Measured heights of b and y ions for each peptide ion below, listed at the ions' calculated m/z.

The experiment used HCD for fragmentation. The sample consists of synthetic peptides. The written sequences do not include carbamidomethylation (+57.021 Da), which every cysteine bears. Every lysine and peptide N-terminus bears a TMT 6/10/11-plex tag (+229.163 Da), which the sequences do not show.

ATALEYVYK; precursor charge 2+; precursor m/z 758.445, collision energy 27
301.207:0.64 = b1+
376.276:0.79 = y1+
402.255:0.46 = b2+
473.292:0.56 = b3+
539.339:0.96 = y2+
586.376:0.73 = b4+
638.407:0.53 = y3+
715.419:1.00 = b5+
801.471:0.95 = y4+
878.482:0.57 = b6+
930.513:0.60 = y5+
977.551:0.80 = b7+
1043.597:0.43 = y6+
1114.635:0.37 = y7+
1140.614:0.30 = b8+
1215.682:0.43 = y8+

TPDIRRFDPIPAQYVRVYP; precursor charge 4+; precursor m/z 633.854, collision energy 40
116.071:0.08 = y1+
279.134:0.02 = y2+
331.218:0.20 = b1+
410.898:0.20 = b8+++
443.249:0.03 = b9+++
484.796:0.02 = b6++
534.303:0.04 = y4+
536.974:0.01 = b12+++
543.298:1.00 = b3+
546.795:0.01 = y9++
615.843:0.17 = b8++
626.344:0.01 = y15+++
633.372:0.06 = y5+
664.039:0.04 = y16+++
664.370:0.09 = b9++
720.912:0.02 = b10++
769.438:0.02 = b11++
796.435:0.08 = y6+
924.494:0.08 = y7+
995.531:0.10 = y8+
1092.584:0.19 = y9+
1205.668:0.02 = y10+
1302.720:0.21 = y11+

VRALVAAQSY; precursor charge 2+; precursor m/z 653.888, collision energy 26
182.081:0.12 = y1+
269.113:0.26 = y2+
384.768:0.07 = b5++
397.172:0.03 = y3+
420.287:0.08 = b6++
455.805:0.13 = b7++
519.835:1.00 = b8++
563.351:0.91 = b9++
669.461:0.04 = b4+
768.529:0.10 = b5+
839.566:0.12 = b6+
910.604:0.29 = b7+
1038.662:0.41 = b8+
1125.694:0.06 = b9+

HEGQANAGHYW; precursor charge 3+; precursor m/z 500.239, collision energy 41
184.118:0.14 = b1++
205.097:0.12 = y1+
248.639:0.21 = b2++
277.150:0.32 = b3++
341.180:0.29 = b4++
367.229:1.00 = b1+
368.160:0.10 = y2+
376.698:0.12 = b5++
433.720:0.14 = b6++
469.238:0.04 = b7++
496.272:0.41 = b2+
505.219:0.04 = y3+
553.293:0.59 = b3+
562.241:0.07 = y4+
633.278:0.04 = y5+
681.352:0.27 = b4+
752.389:0.11 = b5+
818.358:0.02 = y7+
866.432:0.09 = b6+
937.469:0.06 = b7+
994.490:0.14 = b8+

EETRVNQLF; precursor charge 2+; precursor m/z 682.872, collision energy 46
166.086:0.25 = y1+
279.170:0.06 = y2+
359.213:0.56 = b1+
373.206:0.29 = b4++
479.761:0.12 = b6++
488.255:1.00 = b2+
521.272:0.04 = y4+
543.791:0.06 = b7++
589.303:0.46 = b3+
600.333:0.04 = b8++
745.404:0.04 = b4+
776.441:0.08 = y6+
844.473:0.04 = b5+
877.489:0.40 = y7+
958.516:0.17 = b6+
1006.532:0.17 = y8+

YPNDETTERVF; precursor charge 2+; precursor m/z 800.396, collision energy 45
166.086:0.07 = y1+
265.155:0.07 = y2+
393.234:1.00 = b1+
421.256:0.36 = y3+
490.286:0.03 = b2+
550.298:0.06 = y4+
604.329:0.18 = b3+
651.346:0.08 = y5+
719.356:0.54 = b4+
752.394:0.19 = y6+
848.399:0.19 = b5+
881.436:0.31 = y7+
949.446:0.05 = b6+
996.463:0.04 = y8+
1110.506:0.05 = y9+
1179.537:0.04 = b8+
1207.559:0.17 = y10+

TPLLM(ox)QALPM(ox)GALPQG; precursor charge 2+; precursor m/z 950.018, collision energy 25
204.098:0.04 = y2+
301.151:1.00 = y3+
331.218:0.02 = b1+
414.235:0.08 = y4+
541.355:0.01 = b3+
654.439:0.02 = b4+
786.381:0.19 = y8+
801.474:0.02 = b5+
899.466:0.02 = y9+
929.533:0.02 = b6+
1000.570:0.08 = b7+
1113.654:0.50 = b8+
1485.801:0.04 = b12+
1598.885:0.15 = b13+

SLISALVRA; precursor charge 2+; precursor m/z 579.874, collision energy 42
246.156:0.19 = y2+
317.202:0.65 = b1+
345.224:0.08 = y3+
430.286:0.54 = b2+
458.309:0.09 = y4+
529.346:0.14 = y5+
535.350:0.23 = b8++
543.370:0.39 = b3+
616.378:0.24 = y6+
630.402:0.53 = b4+
701.440:1.00 = b5+
729.462:0.19 = y7+
814.524:0.49 = b6+
842.546:0.16 = y8+
913.592:0.10 = b7+

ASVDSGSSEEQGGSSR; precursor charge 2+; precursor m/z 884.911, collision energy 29
175.119:0.03 = y1+
301.207:0.17 = b1+
388.239:0.14 = b2+
463.226:0.07 = y5+
487.308:0.10 = b3+
591.284:0.17 = y6+
602.335:0.93 = b4+
689.367:0.03 = b5+
720.327:0.14 = y7+
746.388:0.03 = b6+
833.420:0.07 = b7+
1049.495:0.17 = b9+
1167.487:1.00 = y12+
1178.537:0.24 = b10+
1282.514:0.14 = y13+
1306.596:0.10 = b11+
1468.615:0.17 = y15+

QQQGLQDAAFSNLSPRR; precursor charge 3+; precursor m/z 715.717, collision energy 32
120.081:0.38 = imm. F
175.119:0.53 = y1+
214.640:0.06 = y3++
258.156:0.04 = y4++
314.698:0.03 = y5++
358.229:0.42 = b1+
371.720:0.03 = y6++
415.236:0.06 = y7++
428.273:0.09 = y3+
486.287:0.43 = b2+
488.770:0.10 = y8++
515.305:0.10 = y4+
559.807:0.34 = y10++
614.346:0.45 = b3+
617.320:0.02 = y11++
628.389:0.06 = y5+
671.367:1.00 = b4+
681.350:0.03 = y12++
737.892:0.01 = y13++
742.432:0.06 = y6+
766.402:0.05 = y14++
784.451:0.58 = b5+
829.464:0.13 = y7+
894.461:0.04 = y16++
912.510:0.11 = b6+
976.532:0.10 = y8+
986.016:0.06 = b16++
1027.537:0.35 = b7+
1047.569:0.05 = y9+
1098.574:0.11 = b8+
1118.607:0.09 = y10+
1169.611:0.11 = b9+
1233.633:0.03 = y11+
1316.680:0.01 = b10+
1361.692:0.02 = y12+

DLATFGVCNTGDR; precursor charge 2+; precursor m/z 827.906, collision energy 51
175.119:0.38 = y1+
290.146:0.02 = y2+
345.197:1.00 = b1+
347.167:0.04 = y3+
448.215:0.03 = y4+
458.281:0.31 = b2+
529.318:0.28 = b3+
562.258:0.01 = y5+
630.366:0.18 = b4+
777.434:0.04 = b5+
834.456:0.08 = b6+